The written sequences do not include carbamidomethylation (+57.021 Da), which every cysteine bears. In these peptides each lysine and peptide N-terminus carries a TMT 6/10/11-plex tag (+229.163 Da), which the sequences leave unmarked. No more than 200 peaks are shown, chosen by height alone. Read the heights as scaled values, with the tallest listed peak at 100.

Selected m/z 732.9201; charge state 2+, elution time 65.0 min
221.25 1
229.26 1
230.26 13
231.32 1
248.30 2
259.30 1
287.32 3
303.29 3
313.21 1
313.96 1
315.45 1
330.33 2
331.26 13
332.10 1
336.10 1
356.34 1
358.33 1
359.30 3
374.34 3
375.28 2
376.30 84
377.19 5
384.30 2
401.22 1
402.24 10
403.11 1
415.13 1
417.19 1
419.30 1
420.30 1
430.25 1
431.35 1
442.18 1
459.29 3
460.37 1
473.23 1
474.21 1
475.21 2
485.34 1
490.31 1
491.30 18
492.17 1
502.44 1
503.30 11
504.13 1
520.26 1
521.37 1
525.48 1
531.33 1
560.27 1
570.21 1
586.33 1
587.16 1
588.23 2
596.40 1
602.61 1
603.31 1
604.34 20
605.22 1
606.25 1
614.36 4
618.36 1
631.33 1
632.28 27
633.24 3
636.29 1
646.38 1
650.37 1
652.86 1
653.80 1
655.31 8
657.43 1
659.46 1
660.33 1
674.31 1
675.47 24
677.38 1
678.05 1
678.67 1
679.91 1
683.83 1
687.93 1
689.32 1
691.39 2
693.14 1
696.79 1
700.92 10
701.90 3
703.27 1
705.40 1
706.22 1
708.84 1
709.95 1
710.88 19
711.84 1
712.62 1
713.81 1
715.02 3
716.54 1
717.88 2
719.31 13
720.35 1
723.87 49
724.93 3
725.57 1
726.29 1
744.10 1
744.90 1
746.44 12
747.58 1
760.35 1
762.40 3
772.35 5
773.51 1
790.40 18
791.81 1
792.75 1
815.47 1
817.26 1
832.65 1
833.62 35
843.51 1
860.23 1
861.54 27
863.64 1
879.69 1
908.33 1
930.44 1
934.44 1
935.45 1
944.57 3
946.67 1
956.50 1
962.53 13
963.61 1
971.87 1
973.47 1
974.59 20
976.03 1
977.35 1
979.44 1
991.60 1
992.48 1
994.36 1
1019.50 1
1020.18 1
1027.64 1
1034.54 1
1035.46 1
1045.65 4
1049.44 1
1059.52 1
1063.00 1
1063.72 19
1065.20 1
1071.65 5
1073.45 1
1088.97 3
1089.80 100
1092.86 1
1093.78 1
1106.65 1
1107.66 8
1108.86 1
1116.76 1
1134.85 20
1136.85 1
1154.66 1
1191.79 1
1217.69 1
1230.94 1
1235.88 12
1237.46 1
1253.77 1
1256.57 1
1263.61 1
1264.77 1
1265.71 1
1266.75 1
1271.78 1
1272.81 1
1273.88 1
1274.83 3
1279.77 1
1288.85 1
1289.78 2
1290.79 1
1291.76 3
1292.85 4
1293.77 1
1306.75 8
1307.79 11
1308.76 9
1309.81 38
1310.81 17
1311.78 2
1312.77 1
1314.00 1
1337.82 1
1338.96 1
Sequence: TATESAALDK
P(correct): 99%
Could also be: none close
PTMs: only the fixed ones
Molecular formula: C57[13C]8H111N13[15N]2O22
Calculated monoisotopic mass: 1463.8237 Da
Mass error: +1.3 ppm
Share of listed intensity explained: 55%
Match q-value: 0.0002
Source protein: Actin 2 (PAPYR_5869, A0ABQ8UGT6)
Protein positions: 316-325
Neutral mass: 1463.826 Da
Order not fixed by the main ion series: none
Labelled peaks:
mz,ion
303.29,a1
331.26,b1
359.30,y1-NH3
374.34,a2
376.30,y1
377.19,y1 isotope
384.30,b2-H2O
402.24,b2
403.11,b2 isotope
475.21,a3
491.30,y2
492.17,y2 isotope
503.30,b3
504.13,b3 isotope
604.34,y3 or a4
614.36,b4-H2O
632.28,b4
633.24,b4 isotope
675.47,y4
691.39,a5
719.31,b5
720.35,b5 isotope
723.87,parent-H2O++
746.44,y5
747.58,y5 isotope
762.40,a6
772.35,b6-H2O
773.51,b6-H2O isotope
790.40,b6
833.62,y6
861.54,b7
944.57,y7-H2O
962.53,y7
963.61,y7 isotope
974.59,b8
1045.65,y8-H2O
1063.72,y8
1071.65,b9-H2O

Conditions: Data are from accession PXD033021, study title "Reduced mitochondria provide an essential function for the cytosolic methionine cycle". This sample is of Paratrimastix pyriformis origin. Sample conditions: material: cells; tmt channels: differential centrifugation subcellular fractions (LOPIT). Proteolysis: trypsin. Mass spectrometer: Orbitrap Fusion. Fragmentation method: CID. MS2 resolution: low (0.5 m/z tolerance).